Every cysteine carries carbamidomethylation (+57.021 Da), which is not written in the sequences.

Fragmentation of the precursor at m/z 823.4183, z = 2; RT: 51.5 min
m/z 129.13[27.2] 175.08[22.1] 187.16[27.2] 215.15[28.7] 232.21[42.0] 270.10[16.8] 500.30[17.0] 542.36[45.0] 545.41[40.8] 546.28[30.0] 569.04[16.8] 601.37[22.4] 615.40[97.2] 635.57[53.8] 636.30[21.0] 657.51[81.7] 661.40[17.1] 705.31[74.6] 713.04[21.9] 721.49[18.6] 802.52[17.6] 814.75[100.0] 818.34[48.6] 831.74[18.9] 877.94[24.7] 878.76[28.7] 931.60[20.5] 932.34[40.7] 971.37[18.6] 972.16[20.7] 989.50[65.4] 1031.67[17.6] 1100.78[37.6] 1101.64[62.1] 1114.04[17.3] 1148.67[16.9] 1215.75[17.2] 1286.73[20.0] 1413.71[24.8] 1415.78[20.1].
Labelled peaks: 175.08 is y1 +R | 232.21 is y2 +G | 657.51 is y6 | 615.40 is y11(2+) | 721.49 is y13(2+) +PD | 989.50 is b9 | 1215.75 is b11 +IL | 1286.73 is b12 +A | 215.15 is y2-NH3 | 187.16 is b2-H2O | 545.41 is a5 | 814.75 is precursor-H2O(2+)
Top hit: GFPDRTEADILAQGR [99%]
Mods: none | Chemical formula: C70H112N22O24 | Theoretical neutral mass: 1644.8220 Da | Precursor mass error: +0.0 ppm | Explained intensity: 41% | Organism: Methylorubrum extorquens

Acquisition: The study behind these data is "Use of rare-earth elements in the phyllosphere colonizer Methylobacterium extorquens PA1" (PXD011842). Biological source: Methylorubrum extorquens PA1. The sample: strain: PA1; material: bacterial cells. The protease here was trypsin. Mass spectrometer: Orbitrap Fusion. Fragmentation method: HCD. MS2 resolution: low (0.5 m/z tolerance).